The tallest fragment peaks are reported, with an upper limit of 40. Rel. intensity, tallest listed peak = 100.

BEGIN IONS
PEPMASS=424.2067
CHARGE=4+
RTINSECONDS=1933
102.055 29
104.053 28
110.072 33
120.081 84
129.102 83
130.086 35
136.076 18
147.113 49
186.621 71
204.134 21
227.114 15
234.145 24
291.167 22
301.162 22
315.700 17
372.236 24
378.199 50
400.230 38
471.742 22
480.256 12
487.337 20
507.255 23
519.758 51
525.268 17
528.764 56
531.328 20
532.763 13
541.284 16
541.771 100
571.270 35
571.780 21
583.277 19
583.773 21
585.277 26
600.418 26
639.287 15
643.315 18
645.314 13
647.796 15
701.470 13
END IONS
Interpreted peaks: -
Proposed peptide: none found
Precursor neutral mass: 1692.798 Da

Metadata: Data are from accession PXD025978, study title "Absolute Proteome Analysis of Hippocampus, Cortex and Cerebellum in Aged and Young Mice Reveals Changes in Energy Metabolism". Sample source (organism): Mus musculus. Conditions of this sample: strain: C57BL/10J; extract: SDS lysate, MED FASP LysC and trypsin digest. The proteins had been digested by trypsin. The fragmentation method was HCD, and the measurements were made on Q Exactive HF.